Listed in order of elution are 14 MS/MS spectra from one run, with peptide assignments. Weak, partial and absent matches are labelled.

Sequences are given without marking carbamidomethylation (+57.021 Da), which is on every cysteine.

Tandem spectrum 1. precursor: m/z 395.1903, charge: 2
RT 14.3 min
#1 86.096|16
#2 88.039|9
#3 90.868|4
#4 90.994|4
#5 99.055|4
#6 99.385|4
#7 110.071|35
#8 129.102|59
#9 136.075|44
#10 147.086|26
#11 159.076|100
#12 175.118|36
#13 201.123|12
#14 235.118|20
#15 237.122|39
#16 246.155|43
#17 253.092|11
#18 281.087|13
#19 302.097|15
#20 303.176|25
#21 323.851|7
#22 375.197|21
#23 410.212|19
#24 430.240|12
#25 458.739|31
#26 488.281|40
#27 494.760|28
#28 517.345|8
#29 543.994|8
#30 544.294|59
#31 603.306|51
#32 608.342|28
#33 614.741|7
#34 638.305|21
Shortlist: {"DADLEAR": "90%"}
Mods: none
Theoretical neutral mass: 788.3664 Da
Mass error: -0.5 ppm
Measured neutral mass: 788.366 Da
Identified fragments: 175.118 y1 | 246.155 y2 | 375.197 y3 | 488.281 y4 | 603.306 y5 | 302.097 b3 | 88.039 a1 | 159.076 a2 | 86.096 L/I immonium

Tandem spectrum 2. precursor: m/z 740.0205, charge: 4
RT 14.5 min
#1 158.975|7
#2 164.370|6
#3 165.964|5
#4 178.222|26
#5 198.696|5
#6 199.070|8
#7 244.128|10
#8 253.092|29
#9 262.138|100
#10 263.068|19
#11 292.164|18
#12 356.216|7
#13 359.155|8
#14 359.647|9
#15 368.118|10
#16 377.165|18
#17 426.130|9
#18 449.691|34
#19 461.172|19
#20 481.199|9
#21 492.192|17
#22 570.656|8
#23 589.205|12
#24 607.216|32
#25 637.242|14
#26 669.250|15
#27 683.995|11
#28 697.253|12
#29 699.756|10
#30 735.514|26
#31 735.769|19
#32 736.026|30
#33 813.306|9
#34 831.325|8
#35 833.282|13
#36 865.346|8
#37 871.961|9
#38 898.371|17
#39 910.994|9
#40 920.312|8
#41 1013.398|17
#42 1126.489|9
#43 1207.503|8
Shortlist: not identified
Measured neutral mass: 2956.053 Da

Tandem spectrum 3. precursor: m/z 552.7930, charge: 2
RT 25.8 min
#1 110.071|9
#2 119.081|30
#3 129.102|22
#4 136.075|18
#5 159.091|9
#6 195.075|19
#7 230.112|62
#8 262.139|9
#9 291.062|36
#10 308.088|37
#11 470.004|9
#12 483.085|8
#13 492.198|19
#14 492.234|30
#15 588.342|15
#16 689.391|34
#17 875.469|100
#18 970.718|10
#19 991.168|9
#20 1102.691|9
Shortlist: {"TQWTNTVVR": "80%"}
Measured neutral mass: 1103.571 Da
Identified fragments: 588.342 y5 | 689.391 y6 | 875.469 y7 | 230.112 b2 | 159.091 W immonium

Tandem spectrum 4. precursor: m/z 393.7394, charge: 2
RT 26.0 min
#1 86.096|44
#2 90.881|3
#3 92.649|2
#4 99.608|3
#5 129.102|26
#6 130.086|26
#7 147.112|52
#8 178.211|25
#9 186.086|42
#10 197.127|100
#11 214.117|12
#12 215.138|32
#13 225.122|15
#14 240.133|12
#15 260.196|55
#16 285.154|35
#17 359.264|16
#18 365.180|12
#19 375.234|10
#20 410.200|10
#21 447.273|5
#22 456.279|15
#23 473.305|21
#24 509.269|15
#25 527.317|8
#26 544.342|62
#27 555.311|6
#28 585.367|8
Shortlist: {"ELANVLK": "95%"}
Mods: none
Theoretical neutral mass: 785.4647 Da
Mass error: -0.6 ppm
Measured neutral mass: 785.464 Da
Identified fragments: 147.112 y1 | 260.196 y2 | 359.264 y3 | 473.305 y4 | 544.342 y5 | 129.102 y1-18 | 130.086 y1-17 | 456.279 y4-17 | 527.317 y5-17 | 225.122 b2-18 | 410.200 b4-18 | 509.269 b5-18 | 215.138 a2 | 186.086 internal AN | 214.117 internal NV | 285.154 internal ANV | 86.096 L/I immonium

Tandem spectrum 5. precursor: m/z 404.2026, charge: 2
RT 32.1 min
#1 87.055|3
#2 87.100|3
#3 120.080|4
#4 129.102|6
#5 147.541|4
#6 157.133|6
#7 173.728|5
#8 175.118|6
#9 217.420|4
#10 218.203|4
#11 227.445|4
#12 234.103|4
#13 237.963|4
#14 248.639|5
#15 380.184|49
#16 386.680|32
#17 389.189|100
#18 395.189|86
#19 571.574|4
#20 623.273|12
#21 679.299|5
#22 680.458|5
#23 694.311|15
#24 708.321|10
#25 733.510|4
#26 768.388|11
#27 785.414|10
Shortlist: no reliable match
Measured neutral mass: 806.391 Da

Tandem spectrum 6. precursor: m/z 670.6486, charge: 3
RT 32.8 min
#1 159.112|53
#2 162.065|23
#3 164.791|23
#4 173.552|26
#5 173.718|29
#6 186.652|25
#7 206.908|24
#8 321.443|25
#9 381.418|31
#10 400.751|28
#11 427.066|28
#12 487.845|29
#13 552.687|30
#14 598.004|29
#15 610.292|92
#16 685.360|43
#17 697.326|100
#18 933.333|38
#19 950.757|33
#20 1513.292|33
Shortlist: unknown
Measured neutral mass: 2008.924 Da

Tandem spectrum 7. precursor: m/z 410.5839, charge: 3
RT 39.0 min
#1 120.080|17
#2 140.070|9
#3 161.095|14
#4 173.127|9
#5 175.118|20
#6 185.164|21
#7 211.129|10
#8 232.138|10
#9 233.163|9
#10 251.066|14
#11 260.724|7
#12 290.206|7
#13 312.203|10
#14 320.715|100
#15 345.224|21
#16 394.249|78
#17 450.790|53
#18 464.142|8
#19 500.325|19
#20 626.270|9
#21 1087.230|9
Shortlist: {"ETVLFPIVRR": "98%"}
Mods: none
Theoretical neutral mass: 1228.7292 Da
Mass error: +0.6 ppm
Measured neutral mass: 1228.730 Da
Identified fragments: 175.118 y1 | 320.715 y5(2+) | 394.249 y6(2+) | 450.790 y7(2+) | 500.325 y8(2+) | 312.203 y5-17(2+) | 120.080 F immonium

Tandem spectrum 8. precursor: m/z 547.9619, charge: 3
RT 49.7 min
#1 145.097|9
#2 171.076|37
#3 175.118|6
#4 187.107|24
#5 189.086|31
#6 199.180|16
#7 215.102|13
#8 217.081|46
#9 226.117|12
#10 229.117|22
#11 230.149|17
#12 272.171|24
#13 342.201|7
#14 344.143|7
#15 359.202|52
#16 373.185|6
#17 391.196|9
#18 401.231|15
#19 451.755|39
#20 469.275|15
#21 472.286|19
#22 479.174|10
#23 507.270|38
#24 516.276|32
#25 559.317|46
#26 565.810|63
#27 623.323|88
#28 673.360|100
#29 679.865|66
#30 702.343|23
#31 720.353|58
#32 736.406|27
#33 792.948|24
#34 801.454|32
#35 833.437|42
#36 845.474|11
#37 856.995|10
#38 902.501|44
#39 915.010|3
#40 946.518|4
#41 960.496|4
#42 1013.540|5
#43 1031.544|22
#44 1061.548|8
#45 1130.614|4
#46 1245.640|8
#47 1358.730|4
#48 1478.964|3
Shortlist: unknown
Measured neutral mass: 1640.864 Da
A peptide near this m/z would explain some peaks: TDFDKLIIDVETKNSISPR (4+, m/z 548.55): 175.118 y1 | 217.081 b2 | 272.171 y2 | 359.202 y3 | 472.286 y4 | 479.174 b4 | 559.317 y5 | 673.360 y6 | 720.353 b6 | 801.454 y7 | 833.437 b7 | 902.501 y8 | 946.518 b8 | 1031.544 y9 | 1061.548 b9 | 1130.614 y10 | 1245.640 y11 | 1358.730 y12

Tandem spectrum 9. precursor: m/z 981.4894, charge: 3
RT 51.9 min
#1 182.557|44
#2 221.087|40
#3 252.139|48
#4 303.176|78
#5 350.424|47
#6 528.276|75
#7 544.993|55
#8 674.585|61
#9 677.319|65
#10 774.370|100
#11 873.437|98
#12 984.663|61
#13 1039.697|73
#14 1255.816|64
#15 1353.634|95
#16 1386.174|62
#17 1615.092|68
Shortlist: {"TAKDQGVPISTVSFGTPYGYVEINDQR": "60%"}
Measured neutral mass: 2941.446 Da
Identified fragments: 303.176 y2 | 774.370 y6 | 873.437 y7 | 1353.634 y11 | 677.319 y11(2+)

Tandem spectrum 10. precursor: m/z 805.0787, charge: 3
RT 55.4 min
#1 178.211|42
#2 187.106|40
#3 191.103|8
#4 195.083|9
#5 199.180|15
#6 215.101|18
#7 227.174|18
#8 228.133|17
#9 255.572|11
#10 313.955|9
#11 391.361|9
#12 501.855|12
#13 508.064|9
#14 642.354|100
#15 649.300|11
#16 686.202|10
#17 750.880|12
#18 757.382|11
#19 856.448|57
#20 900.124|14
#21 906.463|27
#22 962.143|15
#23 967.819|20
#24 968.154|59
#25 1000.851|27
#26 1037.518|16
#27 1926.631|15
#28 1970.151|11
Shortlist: {"LIFVCNPNNPTSTVVDPGELAR": "60%"}
Measured neutral mass: 2412.214 Da
Identified fragments: 642.354 y6 | 757.382 y7 | 856.448 y8 | 227.174 b2 | 199.180 a2

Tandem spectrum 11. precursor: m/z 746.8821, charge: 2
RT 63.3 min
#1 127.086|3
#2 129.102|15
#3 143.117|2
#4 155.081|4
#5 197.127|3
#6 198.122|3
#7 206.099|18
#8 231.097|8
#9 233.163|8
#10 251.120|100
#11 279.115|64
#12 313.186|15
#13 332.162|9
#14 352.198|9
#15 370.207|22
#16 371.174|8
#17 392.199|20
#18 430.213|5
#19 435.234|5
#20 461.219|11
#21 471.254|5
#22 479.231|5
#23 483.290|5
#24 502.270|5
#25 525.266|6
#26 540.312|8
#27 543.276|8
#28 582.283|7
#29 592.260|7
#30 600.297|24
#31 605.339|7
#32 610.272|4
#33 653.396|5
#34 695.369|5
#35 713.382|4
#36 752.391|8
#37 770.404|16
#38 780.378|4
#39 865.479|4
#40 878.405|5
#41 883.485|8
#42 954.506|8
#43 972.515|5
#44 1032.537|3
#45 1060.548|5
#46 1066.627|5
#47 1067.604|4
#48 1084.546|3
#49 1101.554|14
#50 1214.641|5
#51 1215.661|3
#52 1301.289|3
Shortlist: unassigned
Measured neutral mass: 1491.750 Da

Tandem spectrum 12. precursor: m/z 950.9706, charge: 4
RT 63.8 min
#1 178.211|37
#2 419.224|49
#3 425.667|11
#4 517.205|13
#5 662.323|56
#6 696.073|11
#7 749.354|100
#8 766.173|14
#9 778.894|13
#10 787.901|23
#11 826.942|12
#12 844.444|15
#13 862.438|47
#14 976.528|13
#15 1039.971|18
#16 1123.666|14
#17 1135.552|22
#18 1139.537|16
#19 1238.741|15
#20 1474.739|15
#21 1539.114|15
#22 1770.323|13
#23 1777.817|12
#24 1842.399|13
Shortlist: unidentified
Measured neutral mass: 3799.853 Da

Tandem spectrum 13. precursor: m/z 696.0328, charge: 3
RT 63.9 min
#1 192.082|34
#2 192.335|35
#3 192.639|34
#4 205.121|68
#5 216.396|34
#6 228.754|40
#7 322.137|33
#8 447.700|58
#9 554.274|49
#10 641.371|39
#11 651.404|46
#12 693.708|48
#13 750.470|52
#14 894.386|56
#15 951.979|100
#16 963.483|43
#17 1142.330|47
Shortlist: {"LPLDVLVVASANPEDYTNR": "60%"}
Measured neutral mass: 2085.077 Da
Identified fragments: 894.386 y7 | 447.700 y7(2+) | 651.404 b6 | 750.470 b7

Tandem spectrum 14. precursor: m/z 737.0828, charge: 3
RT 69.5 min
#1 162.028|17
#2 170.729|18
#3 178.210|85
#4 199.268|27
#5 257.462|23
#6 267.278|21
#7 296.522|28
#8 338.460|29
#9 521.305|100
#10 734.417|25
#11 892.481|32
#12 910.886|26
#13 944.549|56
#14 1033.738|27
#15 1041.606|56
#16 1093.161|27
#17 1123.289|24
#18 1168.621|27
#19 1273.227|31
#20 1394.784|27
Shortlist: {"LYPGVTGPLVGNPPIDFVVVR": "60%"}
Measured neutral mass: 2208.227 Da
Identified fragments: 734.417 y6 | 944.549 y8 | 1041.606 y9 | 521.305 y9(2+) | 1168.621 b12

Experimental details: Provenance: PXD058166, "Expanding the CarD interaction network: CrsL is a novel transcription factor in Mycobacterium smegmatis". Source species: Mycolicibacterium smegmatis. Experimental condition: material: cells; genotype: CarD-FLAG; treatment: anhydrotetracycline induction; dose: 1 ng/mL anhydrotetracycline; time: stationary phase (24 h); medium: Middlebrook 7H9 with 0.2% glycerol and 0.05% Tween 80; extract: anti-FLAG immunoprecipitation eluate. Proteolysis: trypsin. MS instrument: Orbitrap Fusion Lumos | fragmentation: HCD.